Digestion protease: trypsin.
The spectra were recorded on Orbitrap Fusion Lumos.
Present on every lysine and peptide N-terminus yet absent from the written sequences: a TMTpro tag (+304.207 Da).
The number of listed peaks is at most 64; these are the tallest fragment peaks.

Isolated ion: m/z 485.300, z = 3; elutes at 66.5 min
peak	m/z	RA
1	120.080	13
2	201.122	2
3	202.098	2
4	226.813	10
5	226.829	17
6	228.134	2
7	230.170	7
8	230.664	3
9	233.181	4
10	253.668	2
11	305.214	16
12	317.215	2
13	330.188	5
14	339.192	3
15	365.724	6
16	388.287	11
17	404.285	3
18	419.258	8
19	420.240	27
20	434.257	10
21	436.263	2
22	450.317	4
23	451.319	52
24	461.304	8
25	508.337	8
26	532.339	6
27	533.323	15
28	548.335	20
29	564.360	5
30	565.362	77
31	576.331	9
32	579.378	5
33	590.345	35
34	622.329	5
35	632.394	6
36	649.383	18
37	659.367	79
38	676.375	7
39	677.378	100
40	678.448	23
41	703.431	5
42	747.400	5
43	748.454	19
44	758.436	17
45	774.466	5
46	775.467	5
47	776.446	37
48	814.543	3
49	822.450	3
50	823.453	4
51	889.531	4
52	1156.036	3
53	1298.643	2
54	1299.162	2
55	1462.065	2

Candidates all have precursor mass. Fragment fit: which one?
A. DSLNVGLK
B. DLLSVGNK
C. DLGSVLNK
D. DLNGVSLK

DLGSVLNK, option C. Matched b and y ions by option: 2 for A, 5 for B, 9 for C and 3 for D.

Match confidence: 0.99
Fragment assignments: {"internal LN": 228.13, "intact tag": 305.21, "b1": 420.24, "y1": 451.32, "b2": 533.32, "y2-NH3": 548.34, "y2": 565.36, "b3": 590.35, "a4": 649.38, "b4-H2O": 659.37, "b4": 677.38, "y3": 678.45, "a5": 748.45, "b5-H2O": 758.44, "b5": 776.45, "b6": 889.53}
Probably co-isolated: VLDAAVAGK, charge 3, m/z 484.64; its peaks: y2 508.34, y3 579.38, b3 632.39, b4 703.43, b5 774.47